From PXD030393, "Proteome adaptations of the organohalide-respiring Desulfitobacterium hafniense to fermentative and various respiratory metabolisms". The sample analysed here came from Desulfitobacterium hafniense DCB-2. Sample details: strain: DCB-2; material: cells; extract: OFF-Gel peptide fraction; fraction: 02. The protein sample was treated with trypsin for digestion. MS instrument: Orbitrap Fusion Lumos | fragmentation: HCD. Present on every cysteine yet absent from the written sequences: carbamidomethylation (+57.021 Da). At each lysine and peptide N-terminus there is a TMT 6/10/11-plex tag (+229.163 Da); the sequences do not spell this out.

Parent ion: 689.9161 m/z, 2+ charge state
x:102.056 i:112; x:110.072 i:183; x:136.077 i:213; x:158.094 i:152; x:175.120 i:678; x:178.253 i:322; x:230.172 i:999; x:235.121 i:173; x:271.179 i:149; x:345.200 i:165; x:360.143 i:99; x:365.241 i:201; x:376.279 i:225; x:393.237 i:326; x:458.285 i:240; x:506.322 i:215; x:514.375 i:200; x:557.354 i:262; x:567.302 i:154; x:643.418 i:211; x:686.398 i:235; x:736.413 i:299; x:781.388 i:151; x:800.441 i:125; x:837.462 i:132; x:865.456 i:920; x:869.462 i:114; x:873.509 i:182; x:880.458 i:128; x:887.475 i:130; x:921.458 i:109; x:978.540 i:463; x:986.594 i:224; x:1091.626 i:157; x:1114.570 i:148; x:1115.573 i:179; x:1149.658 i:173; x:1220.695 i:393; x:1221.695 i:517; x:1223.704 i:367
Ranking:
1. YITEEILLR (99%)
Formula: C61[13C]4H108N13[15N]O18 | Calculated monoisotopic mass: 1377.8071 Da | Precursor error: +7.7 ppm | Matched intensity: 57% | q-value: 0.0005 | From protein: Phenylalanine--tRNA ligase alpha subunit (pheS, B8G0L8) | Location: 160-168 | Organism: Desulfitobacterium hafniense | Measured neutral mass: 1377.818 Da
Explained peaks:
E immonium 102.056
Y immonium 136.077
y1-NH3 158.094
y1 175.120
whole tag 230.172
y2-NH3 271.179
int. TEE 360.143
a1 365.241
b1 393.237
b2 506.322
y4 514.375
y5 643.418
b4 736.413
a5 837.462
b5 865.456
y7 873.509
b6 978.540
y8 986.594
b7 1091.626